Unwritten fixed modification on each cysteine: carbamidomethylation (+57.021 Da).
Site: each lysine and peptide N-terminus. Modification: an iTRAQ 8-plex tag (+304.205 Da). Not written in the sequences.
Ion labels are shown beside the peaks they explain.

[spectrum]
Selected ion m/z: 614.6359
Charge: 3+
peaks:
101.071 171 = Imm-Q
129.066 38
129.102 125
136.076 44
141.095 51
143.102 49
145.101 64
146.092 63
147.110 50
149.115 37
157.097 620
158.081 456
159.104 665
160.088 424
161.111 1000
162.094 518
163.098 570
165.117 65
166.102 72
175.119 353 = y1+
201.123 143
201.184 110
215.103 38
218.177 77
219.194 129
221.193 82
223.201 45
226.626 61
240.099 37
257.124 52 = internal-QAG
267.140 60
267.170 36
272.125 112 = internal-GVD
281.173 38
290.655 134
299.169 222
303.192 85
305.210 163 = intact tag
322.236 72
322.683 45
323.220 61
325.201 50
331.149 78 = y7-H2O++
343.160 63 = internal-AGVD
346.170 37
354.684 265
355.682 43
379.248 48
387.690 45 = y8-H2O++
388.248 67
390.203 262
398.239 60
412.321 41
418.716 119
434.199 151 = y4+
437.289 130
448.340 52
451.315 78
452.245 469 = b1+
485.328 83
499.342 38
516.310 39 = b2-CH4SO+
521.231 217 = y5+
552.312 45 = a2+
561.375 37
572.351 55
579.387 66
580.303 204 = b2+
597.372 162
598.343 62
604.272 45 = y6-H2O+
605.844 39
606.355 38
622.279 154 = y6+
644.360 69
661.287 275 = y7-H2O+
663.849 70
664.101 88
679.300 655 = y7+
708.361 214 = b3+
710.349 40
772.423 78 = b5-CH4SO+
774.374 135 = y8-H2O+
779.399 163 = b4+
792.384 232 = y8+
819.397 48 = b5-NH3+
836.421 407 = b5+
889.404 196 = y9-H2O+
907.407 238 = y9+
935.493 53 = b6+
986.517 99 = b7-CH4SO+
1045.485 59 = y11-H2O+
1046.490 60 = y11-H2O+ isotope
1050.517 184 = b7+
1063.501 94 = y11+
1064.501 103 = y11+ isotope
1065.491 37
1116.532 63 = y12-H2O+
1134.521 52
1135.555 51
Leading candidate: M(+15.99)QQAGVDLGTSGSDR
Confidence: 0.99
Competing matches: none in contention
Theoretical neutral mass: 1840.8892 Da; Error: -1.8 ppm; Matched intensity: 40%; Bond coverage: 12 of 14; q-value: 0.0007; Species: Phaeodactylum tricornutum

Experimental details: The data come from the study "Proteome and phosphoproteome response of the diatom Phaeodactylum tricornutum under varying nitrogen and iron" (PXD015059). The sample was obtained from Phaeodactylum tricornutum. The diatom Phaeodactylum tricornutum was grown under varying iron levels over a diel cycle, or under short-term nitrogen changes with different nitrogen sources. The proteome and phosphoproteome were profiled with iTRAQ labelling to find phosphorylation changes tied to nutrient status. Sample details: material: cells. enzyme=trypsin. The spectra were recorded on LTQ Orbitrap Velos.